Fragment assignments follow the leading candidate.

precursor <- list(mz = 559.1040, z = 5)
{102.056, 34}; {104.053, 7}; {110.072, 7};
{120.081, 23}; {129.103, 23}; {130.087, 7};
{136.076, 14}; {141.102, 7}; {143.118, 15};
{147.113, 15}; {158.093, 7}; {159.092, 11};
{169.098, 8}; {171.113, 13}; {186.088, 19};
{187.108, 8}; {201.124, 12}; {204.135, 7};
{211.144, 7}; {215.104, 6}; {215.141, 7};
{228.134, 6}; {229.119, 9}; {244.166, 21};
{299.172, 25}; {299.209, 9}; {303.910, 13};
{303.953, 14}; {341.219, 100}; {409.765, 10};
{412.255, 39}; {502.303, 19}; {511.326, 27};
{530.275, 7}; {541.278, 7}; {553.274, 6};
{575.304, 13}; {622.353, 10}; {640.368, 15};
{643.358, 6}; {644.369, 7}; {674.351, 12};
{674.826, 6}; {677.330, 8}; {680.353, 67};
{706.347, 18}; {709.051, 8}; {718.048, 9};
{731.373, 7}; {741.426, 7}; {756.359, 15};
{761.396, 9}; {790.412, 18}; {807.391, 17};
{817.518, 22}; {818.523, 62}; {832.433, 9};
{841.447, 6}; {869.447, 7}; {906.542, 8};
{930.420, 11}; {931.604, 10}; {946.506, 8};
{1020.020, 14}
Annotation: 147.113 y1 +K; 244.166 y2 +P; 341.219 y3 +P; 171.113 y3^2+; 412.255 y4 +A; 511.326 y5 +V; 640.368 y6 +E; 530.275 b5; 643.358 b6 +L; 841.447 b14^2+; 1020.020 b17^2+ +IED; 680.353 b17^3+; 718.048 b18^3+ +I; 129.103 y1-H2O; 130.087 y1-NH3; 622.353 y6-H2O; 832.433 b14-H2O^2+; 141.102 internal AP-CO; 169.098 internal AP; 201.124 internal DI-CO; 215.141 internal TI; 229.119 internal DI; 102.056 immonium E; 110.072 immonium H; 120.081 immonium F; 159.092 immonium W
Ranking:
* C[Carbamidomethyl]KAAVLWELHKPFTIEDIEVAPPK (0.90)
Modifications: carbamidomethylation on C1
Molecular formula: C130H203N31O35S
Calculated mass: 2790.4779 Da
Error: +2.1 ppm
Matched intensity: 52%
Source protein: Alcohol dehydrogenase 1 (Adh1, P00329)
Position in protein: 10-33
Observed mass: 2790.484 Da
Order taken from the database: C1-V5, W7-T14, I15-D17

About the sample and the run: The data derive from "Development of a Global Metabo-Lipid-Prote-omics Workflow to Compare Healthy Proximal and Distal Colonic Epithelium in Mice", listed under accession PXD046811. The sample was prepared from Mus musculus. Conditions of this sample: genotype: wild type; health: healthy. Cleaved with trypsin. Instrument: Q Exactive HF-X; fragmentation: HCD.